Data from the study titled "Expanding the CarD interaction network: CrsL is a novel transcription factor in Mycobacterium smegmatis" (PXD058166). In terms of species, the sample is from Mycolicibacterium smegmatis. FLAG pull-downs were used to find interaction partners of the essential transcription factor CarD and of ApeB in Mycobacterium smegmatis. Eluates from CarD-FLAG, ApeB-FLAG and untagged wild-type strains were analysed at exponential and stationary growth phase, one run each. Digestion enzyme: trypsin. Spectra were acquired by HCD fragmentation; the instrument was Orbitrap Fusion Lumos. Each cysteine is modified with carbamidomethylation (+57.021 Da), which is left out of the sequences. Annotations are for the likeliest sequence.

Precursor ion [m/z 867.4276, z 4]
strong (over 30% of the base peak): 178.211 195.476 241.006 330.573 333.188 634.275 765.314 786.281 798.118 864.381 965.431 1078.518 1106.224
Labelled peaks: y3+ at 333.188; y6+ at 634.275; y7+ at 765.314; y8+ at 864.381; y9+ at 965.431; y10+ at 1078.518
Peptide call: AAIDAGDVVVADKTGVIEEVSADYITVMADDGTR (0.60)
Neutral mass: 3465.681 Da